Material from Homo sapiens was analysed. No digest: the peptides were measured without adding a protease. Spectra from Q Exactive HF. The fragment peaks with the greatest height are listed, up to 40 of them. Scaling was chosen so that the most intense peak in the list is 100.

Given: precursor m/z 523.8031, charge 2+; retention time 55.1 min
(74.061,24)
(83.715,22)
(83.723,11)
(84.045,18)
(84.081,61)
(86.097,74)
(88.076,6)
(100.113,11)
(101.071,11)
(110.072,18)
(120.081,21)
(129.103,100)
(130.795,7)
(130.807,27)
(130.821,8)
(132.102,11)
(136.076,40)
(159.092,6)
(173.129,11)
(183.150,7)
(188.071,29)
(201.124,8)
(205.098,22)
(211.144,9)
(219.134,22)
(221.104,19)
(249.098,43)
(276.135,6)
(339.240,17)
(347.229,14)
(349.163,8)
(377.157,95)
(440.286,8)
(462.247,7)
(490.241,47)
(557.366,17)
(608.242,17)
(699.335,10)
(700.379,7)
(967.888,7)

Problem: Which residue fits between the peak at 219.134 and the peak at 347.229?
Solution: The residue mass of lysine (K) is 128.095, which matches the gap of 128.095.

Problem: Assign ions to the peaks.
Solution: y2 +TV = 219.134 | y3 +K = 347.229 | y5 +PI = 557.366 | b2 +(pyro)-QH = 249.098 | b3 +Q = 377.157 | b4 +L = 490.241 | b6 +PI = 700.379 | y2-H2O = 201.124 | a1 = 84.045 | a2 = 221.104 | a3 = 349.163 | a4 = 462.247 | internal-LP-CO = 183.150 | internal-LP = 211.144 | internal-PIK = 339.240 | internal-PIKT = 440.286 | T immonium = 74.061 | K-NH3 immonium = 84.081 | L/I immonium = 86.097 | Q immonium = 101.071 | H immonium = 110.072

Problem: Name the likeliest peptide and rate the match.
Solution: (pyro)-QHQLPIKTV
Match confidence: secure, 99%

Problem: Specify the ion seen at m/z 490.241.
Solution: Peak at m/z 490.241, assigned b4: the first 4 residues (QHQL), charge 1+.

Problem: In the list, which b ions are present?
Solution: b2, b3, b4 and b6.

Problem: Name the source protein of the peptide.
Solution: Forkhead box protein K2 (FOXK2, Q01167), residues 567 to 575.

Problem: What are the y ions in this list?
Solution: y2, y3 and y5.